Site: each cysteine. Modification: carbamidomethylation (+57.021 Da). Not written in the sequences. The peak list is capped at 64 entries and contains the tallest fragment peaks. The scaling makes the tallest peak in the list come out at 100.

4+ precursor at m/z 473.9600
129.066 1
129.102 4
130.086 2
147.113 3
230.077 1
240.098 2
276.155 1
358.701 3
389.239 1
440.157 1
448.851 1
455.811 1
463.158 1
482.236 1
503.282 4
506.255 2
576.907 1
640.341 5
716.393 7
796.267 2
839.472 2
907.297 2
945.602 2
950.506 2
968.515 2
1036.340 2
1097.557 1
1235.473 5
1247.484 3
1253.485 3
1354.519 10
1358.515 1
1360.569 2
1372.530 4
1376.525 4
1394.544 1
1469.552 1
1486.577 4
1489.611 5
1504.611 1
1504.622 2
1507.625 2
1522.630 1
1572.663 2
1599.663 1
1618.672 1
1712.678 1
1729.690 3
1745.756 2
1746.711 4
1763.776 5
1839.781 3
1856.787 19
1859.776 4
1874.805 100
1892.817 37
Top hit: EQLEEEEEAKHNLEK with a calcium ion in place of two protons (+37.947 Da); the site is not settled
Probability correct: 0.90
Taxon: Homo sapiens | Neutral mass: 1891.811 Da
Peaks accounted for:
y1-H2O: 129.102
y1-NH3: 130.086
y1: 147.113
b2-H2O: 240.098
y2: 276.155
y3: 389.239
y4: 503.282
y5: 640.341
b6: 796.267
y7: 839.472
b7-H2O: 907.297
y8-H2O: 950.506
y8: 968.515
b8-H2O: 1036.340
y9: 1097.557
b10-H2O: 1235.473
b10: 1253.485
b11-H2O: 1372.530
b12-H2O: 1486.577
y12-H2O: 1504.622
y12: 1522.630
b13-H2O: 1599.663
b14-NH3: 1729.690
y14-H2O: 1745.756
b14: 1746.711
y14: 1763.776
p: 1892.817

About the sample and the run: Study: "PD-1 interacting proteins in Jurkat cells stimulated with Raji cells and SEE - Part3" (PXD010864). Material from Homo sapiens was analysed. Affinity purification-mass spectrometry of Twin-Strep-tagged PD-1 expressed in Jurkat T cells to define the PD-1 interactome after contact with Raji B cells, with or without PD-L1 and the superantigen SEE. Cells were lysed before or 2 and 5 min after contact, with untagged PD-1 Jurkat cells as specificity controls, in three biological replicates. The runs here are peak lists from data-dependent runs used for spectral library building. The proteins were cleaved with trypsin. What were the spectra measured on? Orbitrap Fusion Lumos. The peak lists were processed by MaxQuant, which moves fragments of known charge to their 1+ m/z.